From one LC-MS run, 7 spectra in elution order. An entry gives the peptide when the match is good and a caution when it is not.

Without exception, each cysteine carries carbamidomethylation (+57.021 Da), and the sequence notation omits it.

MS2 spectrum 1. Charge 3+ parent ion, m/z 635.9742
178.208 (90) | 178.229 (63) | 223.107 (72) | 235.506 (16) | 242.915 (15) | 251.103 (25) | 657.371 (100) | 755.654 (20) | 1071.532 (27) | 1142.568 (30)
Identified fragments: y(5) (657.371) | y(11) (1071.532) | y(12) +A (1142.568) | b(2) +SY (251.103) | a(2) (223.107)
Match: SYLSGGAGAAGGGGADPGNK(gg)K, tentative

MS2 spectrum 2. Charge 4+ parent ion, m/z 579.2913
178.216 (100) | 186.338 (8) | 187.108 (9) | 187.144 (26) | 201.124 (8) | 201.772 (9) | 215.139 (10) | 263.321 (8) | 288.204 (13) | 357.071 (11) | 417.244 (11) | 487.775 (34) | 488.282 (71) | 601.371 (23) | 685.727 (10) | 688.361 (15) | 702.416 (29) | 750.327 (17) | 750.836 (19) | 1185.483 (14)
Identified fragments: y(2) +LR (288.204) | y(3) +E (417.244) | y(4) +A (488.282) | y(5) +L (601.371) | y(6) +T (702.416) | b(13)²⁺ (750.327)
Match: NSLK(gg)EANHDGDFGITLAELR, good

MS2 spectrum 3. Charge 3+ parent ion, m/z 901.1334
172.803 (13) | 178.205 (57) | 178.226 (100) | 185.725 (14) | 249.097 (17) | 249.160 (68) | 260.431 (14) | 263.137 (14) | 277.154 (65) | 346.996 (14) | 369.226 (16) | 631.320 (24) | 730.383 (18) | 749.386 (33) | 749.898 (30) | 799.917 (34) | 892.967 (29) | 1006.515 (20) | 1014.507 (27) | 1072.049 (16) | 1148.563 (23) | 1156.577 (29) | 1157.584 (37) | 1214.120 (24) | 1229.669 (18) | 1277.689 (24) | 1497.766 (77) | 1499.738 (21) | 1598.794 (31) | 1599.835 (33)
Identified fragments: y(5) (631.320) | y(6) +V (730.383) | y(12) (1497.766) | y(12)²⁺ (749.386) | y(13) +T (1598.794) | y(13)²⁺ (799.917) | y(15)²⁺ +SV (892.967) | y(17)²⁺ +NE (1014.507) | y(20)²⁺ +GNL (1156.577) | b(2) +LY (277.154) | a(2) (249.160)
Match: LYIGNLNESVTPADLEK(gg)VFAEHK, good

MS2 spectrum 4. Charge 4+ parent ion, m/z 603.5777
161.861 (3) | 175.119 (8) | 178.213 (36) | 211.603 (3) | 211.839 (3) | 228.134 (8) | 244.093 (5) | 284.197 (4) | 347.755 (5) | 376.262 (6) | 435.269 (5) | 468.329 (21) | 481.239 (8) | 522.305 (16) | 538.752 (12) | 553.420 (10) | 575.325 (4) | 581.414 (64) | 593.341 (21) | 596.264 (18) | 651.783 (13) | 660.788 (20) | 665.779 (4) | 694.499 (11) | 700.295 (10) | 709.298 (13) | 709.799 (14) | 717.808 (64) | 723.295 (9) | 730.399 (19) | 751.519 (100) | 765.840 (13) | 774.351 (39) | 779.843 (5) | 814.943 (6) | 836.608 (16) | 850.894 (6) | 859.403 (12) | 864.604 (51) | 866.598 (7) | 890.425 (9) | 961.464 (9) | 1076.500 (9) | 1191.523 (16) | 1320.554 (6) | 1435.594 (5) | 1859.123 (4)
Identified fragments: y(1) +R (175.119) | y(3) +FL (435.269) | y(4) +S (522.305) | y(5) +A (593.341) | y(6) +H (730.399) | y(7) +C (890.425) | y(8) +A (961.464) | y(8)²⁺ (481.239) | y(9) +D (1076.500) | y(9)²⁺ (538.752) | y(10) +D (1191.523) | y(10)²⁺ (596.264) | y(11) +E (1320.554) | y(11)²⁺ (660.788) | y(12)²⁺ +N (717.808) | y(13)²⁺ +L (774.351) | y(15)²⁺ +GL (859.403) | b(4) (468.329) | b(5) +L (581.414) | b(6) +L (694.499) | b(6)²⁺ (347.755) | b(7) +G (751.519) | b(7)²⁺ (376.262) | b(8) +L (864.604) | y(5)-H2O (575.325) | y(11)-H2O²⁺ (651.783) | y(12)-NH3²⁺ (709.298) | y(13)-NH3²⁺ (765.840) | y(15)-NH3²⁺ (850.894) | a(5) (553.420) | a(8) (836.608) | internal LN (228.134) | internal NE (244.093) | internal LLG (284.197) | y(12)-NH3²⁺ 13C (709.799)
Match: RVVLLLGLLNEDDACHASFLR, firm

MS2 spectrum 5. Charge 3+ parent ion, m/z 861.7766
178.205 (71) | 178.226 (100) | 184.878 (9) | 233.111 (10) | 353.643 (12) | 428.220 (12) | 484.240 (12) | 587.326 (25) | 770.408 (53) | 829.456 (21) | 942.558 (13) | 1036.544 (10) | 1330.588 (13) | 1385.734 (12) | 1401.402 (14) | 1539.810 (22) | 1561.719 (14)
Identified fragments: y(5) (587.326) | y(6) +K(gg) (829.456) | y(7) +I (942.558) | y(10) +WQE (1385.734) | y(12) +PG (1539.810) | y(12)²⁺ (770.408)
Match: GEPGGILCFLPGWQEIK(gg)GVQQR, tentative

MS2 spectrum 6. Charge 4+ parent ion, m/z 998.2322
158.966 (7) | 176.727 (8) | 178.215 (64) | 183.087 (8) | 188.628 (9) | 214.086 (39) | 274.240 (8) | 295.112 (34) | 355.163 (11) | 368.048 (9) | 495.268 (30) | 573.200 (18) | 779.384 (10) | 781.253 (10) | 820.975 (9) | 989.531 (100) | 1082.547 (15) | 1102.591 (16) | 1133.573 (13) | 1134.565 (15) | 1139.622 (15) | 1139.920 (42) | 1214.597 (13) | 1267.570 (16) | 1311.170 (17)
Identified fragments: y(7)²⁺ (495.268) | b(9) (989.531)
Match: LYQVISTPSDIFMVM(ox)EYVSGGELFDYICK(gg)NGRK, speculative; or LYQVISTPSDIFM(ox)VMEYVSGGELFDYICK(gg)NGRK, speculative; or LYQVISTPSDIFM(ox)VMEYVSGGELFDYICKNGRK(gg), speculative
Positional isomers that this scan does not fully resolve.

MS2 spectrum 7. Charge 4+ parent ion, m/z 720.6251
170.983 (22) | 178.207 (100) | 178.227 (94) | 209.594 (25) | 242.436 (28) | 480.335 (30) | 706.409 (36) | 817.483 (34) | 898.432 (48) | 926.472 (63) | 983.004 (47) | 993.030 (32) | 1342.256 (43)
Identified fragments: y(8) (898.432) | y(15)²⁺ (926.472) | y(16)²⁺ +L (983.004)
Match: ENVIMSQILPCIK(gg)ELVSDANQHVK, tentative

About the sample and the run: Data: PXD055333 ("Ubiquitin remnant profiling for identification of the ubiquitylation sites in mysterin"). This one is from Homo sapiens. Conditions of this sample: strain: HEK293T; material: cells; genotype: mysterin wild type overexpression; extract: K-ε-GG ubiquitin remnant peptide enrichment. The proteins underwent trypsin digestion. Fragmentation: HCD; instrument: Orbitrap Fusion Lumos.